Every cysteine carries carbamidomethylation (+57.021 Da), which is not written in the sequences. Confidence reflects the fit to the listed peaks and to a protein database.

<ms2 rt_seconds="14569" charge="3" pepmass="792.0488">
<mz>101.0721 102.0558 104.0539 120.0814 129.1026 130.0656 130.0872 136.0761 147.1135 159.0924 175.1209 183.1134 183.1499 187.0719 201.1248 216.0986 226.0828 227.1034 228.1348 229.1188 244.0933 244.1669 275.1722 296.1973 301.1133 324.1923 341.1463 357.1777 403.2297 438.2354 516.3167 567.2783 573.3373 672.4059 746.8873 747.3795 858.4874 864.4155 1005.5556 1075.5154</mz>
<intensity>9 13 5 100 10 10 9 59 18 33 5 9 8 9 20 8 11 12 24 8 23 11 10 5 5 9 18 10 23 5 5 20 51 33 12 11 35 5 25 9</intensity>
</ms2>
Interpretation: (pyro)-QVINEGEEPENFFWVGIGAQK
Confidence: very strong
Modifications: cyclisation to pyroglutamate on the N-terminus
Formula: C109H156N26O34
Error: -1.3 ppm
Matched intensity: 79%
Backbone bonds with an ion: 12 of 20
Species: Homo sapiens
Precursor neutral mass: 2373.125 Da
Residues the ladder does not order: Q1-I3, G6-E8, P9-F12, G18-A19
Annotation: 147.1135 -> y(1); 275.1722 -> y(2); 403.2297 -> y(4); 516.3167 -> y(5); 573.3373 -> y(6); 672.4059 -> y(7); 858.4874 -> y(8); 1005.5556 -> y(9); 746.8873 -> y(13)++; 324.1923 -> b(3); 438.2354 -> b(4); 567.2783 -> b(5); 129.1026 -> y(1)-H2O; 130.0872 -> y(1)-NH3; 183.1134 -> a(2); 296.1973 -> a(3); 187.0719 -> internal-EG; 216.0986 -> internal-NE-CO; 226.0828 -> internal-NE-H2O; 227.1034 -> internal-EP; 228.1348 -> internal-IN; 244.0933 -> internal-NE; 301.1133 -> internal-NEG; 341.1463 -> internal-PEN; 357.1777 -> internal-INE; 101.0721 -> imm Q; 102.0558 -> imm E; 120.0814 -> imm F; 159.0924 -> imm W

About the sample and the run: Source organism: Homo sapiens. Sample details: material: cells; extract: HLA class I bound peptides (immunoprecipitation); fraction: SCX fraction 1. Fragmentation: HCD.